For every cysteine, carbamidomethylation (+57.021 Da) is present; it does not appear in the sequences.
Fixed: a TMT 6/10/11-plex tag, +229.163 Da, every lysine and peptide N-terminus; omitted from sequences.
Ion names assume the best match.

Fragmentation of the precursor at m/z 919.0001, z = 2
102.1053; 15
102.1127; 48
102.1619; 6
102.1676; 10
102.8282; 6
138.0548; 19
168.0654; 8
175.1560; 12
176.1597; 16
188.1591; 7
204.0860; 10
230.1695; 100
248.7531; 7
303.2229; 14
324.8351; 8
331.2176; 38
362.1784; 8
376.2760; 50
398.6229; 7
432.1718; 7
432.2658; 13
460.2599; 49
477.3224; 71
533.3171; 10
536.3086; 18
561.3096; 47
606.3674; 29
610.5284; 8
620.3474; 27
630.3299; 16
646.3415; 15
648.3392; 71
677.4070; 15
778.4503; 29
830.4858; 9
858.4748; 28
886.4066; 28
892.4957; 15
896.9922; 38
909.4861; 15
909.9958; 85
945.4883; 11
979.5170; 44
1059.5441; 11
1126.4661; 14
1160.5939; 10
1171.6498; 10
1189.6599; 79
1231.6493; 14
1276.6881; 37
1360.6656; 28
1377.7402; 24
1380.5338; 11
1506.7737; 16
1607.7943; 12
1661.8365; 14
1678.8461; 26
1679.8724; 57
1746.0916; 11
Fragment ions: y1 at 376.2760, y2 at 477.3224, y3 at 606.3674, y4 at 677.4070, y5 at 778.4503, y6 at 892.4957, y7 at 979.5170, y9 at 1189.6599, y10 at 1276.6881, y11 at 1377.7402, y12 at 1506.7737, b1 at 331.2176, b2 at 460.2599, b3 at 561.3096, b4 at 648.3392, b6 at 858.4748, b8 at 1059.5441, b9 at 1160.5939, b10 at 1231.6493, b11 at 1360.6656, y9-H2O at 1171.6498, b4-H2O at 630.3299, a1 at 303.2229, a2 at 432.2658, a3 at 533.3171, a4 at 620.3474, a6 at 830.4858, prec-H2O++ at 909.9958, cleaved tag at 230.1695
Shortlist: {"TETSPISNTAETK": "high"}
Mods: only the fixed ones | Cleavages seen: 11 of 12 | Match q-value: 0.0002 | From protein: Lysine-specific demethylase (KDM3B, A0A8V0YN65) | Protein positions: 1208-1220 | Taxon: Gallus gallus | Stretches of unproven order: P5-I6

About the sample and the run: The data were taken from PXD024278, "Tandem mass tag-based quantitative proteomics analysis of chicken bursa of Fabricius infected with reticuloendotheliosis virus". Origin (species): Gallus gallus. Sample details: strain: specific-pathogen-free chicken; material: bursa of Fabricius; fraction: 5. enzyme=trypsin. Fragmentation was carried out by HCD, with Q Exactive Plus as the instrument.